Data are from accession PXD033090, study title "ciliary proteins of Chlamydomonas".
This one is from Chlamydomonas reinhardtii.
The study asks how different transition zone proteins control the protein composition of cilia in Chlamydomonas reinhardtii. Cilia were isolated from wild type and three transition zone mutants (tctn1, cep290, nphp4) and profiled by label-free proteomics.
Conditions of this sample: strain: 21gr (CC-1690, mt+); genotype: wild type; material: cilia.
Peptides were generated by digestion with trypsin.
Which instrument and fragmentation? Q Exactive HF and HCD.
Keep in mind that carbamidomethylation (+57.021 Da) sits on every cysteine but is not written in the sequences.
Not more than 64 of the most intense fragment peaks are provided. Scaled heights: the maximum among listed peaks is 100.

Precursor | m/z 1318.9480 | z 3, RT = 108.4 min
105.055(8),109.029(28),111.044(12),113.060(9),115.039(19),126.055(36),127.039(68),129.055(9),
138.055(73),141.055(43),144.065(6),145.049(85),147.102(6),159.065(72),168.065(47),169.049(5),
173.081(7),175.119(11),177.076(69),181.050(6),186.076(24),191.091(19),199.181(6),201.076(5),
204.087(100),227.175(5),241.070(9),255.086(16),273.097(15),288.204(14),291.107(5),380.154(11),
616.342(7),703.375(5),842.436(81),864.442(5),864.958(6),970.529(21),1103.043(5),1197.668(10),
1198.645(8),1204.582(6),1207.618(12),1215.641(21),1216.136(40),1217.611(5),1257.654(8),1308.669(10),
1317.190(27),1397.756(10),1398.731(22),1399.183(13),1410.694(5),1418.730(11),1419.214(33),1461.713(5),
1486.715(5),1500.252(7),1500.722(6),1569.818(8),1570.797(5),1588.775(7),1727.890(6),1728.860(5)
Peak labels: 138.055: HexNAc fragment; 144.065: HexNAc fragment; 168.065: HexNAc-2H2O; 175.119: y1; 186.076: HexNAc-H2O; 199.181: a2; 204.087: HexNAc; 227.175: b2; 288.204: y2; 616.342: y5; 703.375: b7; 842.436: y7; 864.442: y16(2+); 970.529: y8; 1197.668: y10; 1215.641: Y0(2+); 1216.136: Y0(2+) isotope; 1317.190: Y1(2+); 1397.756: y12; 1418.730: Y2(2+); 1569.818: y14; 1727.890: y16
Candidates: {"LLSAGNFSAGDTVNIKPEQAELR, glycosylated (about 1525 Da of glycan, composition uncertain)": "90%"}